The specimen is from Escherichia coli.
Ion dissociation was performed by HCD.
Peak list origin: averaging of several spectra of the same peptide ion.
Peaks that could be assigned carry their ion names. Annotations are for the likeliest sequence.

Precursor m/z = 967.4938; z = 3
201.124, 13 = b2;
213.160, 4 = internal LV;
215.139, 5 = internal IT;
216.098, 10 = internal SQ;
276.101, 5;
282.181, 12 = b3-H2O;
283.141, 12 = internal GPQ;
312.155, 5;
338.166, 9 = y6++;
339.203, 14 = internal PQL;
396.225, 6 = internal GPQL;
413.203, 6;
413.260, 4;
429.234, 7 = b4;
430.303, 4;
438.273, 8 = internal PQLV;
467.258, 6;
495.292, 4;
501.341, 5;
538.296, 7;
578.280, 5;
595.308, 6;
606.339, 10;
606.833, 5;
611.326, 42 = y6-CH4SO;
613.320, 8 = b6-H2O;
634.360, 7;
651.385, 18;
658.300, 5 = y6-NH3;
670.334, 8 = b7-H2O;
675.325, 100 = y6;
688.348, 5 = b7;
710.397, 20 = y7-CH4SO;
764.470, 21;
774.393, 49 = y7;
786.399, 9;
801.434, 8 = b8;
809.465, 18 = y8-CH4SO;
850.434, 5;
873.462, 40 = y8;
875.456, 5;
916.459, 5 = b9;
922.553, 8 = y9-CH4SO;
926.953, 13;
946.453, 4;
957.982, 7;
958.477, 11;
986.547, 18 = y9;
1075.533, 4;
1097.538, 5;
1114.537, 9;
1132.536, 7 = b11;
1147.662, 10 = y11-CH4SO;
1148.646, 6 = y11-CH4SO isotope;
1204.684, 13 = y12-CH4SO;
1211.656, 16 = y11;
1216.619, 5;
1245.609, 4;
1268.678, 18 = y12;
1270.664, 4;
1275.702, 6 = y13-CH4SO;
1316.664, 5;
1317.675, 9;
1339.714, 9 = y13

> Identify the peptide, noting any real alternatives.
VTVETTGIDSEITSQAGPQLVVPAM(ox)NAR
Reliability: very high, 99%

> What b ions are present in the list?
b2, b4, b7, b8, b9 and b11.

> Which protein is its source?
Malate synthase G (glcB, P37330), residues 98 to 125.